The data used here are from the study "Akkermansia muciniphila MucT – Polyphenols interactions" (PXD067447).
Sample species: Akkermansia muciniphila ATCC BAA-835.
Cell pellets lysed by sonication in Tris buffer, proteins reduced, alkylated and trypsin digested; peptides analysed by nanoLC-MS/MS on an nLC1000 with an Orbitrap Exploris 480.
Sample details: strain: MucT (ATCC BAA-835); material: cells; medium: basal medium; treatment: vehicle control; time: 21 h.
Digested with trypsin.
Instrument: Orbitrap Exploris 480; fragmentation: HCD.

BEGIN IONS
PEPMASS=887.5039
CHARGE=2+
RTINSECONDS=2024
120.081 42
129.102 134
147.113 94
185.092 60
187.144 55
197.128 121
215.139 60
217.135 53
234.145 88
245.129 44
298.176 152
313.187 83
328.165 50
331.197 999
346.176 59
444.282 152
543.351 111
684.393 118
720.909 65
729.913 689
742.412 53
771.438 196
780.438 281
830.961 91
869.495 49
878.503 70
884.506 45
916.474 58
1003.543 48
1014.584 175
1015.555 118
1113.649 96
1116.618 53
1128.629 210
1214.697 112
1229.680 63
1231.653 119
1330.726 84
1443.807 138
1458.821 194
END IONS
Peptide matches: {"ITTPFTVKDIDVLPSK": 0.99}
Elemental formula: C82H136N18O25
Calculated mass: 1772.9924 Da
Precursor mass error: +0.5 ppm
Share of listed intensity explained: 87%
Bonds covered: 12 of 15
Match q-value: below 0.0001
Protein match: Lipoprotein (Amuc_1486, B2UL35)
Residues: 89-104
Fragment ions:
- 331.20: y3
- 729.91: y13++
- 780.44: y14++
- 771.44: y14-H2O++
- 1458.82: y13
- 1014.58: y9
- 298.18: b3-H2O
- 444.28: y4
- 1443.81: b13
- 129.10: y1-H2O
- 197.13: b2-H2O
- 1231.65: b11
- 1214.70: y11
- 543.35: y5
- 1113.65: y10
- 147.11: y1
- 830.96: y15++
- 234.15: y2
- 1330.73: b12
- 313.19: y3-H2O
- 878.50: p-H2O++
- 720.91: y13-H2O++
- 185.09: int. PS
- 215.14: b2
- 346.18: int. TPF
- 187.14: a2
- 742.41: b7-H2O
- 217.14: int. PF-CO
- 328.17: int. TPF-H2O
- 1003.54: b9
- 245.13: int. PF
- 120.08: imm F